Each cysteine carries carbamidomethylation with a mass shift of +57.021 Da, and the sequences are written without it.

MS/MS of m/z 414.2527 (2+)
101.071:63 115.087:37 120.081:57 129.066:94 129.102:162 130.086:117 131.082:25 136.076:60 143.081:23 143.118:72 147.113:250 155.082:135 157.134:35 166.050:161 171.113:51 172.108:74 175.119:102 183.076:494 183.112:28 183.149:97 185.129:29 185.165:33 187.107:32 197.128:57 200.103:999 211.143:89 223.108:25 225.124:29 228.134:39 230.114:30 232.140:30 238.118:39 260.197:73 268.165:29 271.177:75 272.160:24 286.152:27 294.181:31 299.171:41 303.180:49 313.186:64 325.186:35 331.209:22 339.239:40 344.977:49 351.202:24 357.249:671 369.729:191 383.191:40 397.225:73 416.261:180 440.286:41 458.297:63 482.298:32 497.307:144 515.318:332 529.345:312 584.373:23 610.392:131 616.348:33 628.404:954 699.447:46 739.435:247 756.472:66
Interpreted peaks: 147.113 y1 +K | 260.197 y2 +L | 357.249 y3 +P | 458.297 y4 +T | 515.318 y5 +G | 628.404 y6 +L | 200.103 b2 +AQ | 313.186 b3 +L | 129.102 y1-18 | 130.086 y1-17 | 339.239 y3-18 | 440.286 y4-18 | 497.307 y5-18 | 610.392 y6-18 | 739.435 y7-17 | 369.729 y7-18(2+) | 183.076 b2-17 | 172.108 a2 | 143.118 int. LG-28 | 171.113 int. LG | 183.149 int. PL-28 | 211.143 int. PL | 272.160 int. LGT | 299.171 int. QLG | 101.071 imm(Q)
Proposed sequence: AQLGTPLK
Probability correct: 0.99
Competing matches: nothing close
Mods: none
Calculated monoisotopic mass: 826.4913 Da
Precursor error: -0.5 ppm
Intensity explained: 71%
Cleavages seen: 6 of 7
From protein: Metallo-beta-lactamase domain-containing protein (MARPO_0083s0006, A0A2R6WJJ7)
Protein positions: 52-59
Taxon: Marchantia polymorpha
Neutral mass: 826.491 Da
Residues the ladder does not order: A1-Q2

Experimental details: Sample origin: Marchantia polymorpha. Recorded for this sample: run type: fraction series; material: thallus with rhizoids; pooled conditions: Tak-1, Tak-2, Mpfer-1, Mpmri-1; extract: strong cation exchange fractionation; fraction: SCX fraction 5. The proteins underwent trypsin digestion. Tandem mass spectra were obtained on Q Exactive Plus by means of HCD fragmentation.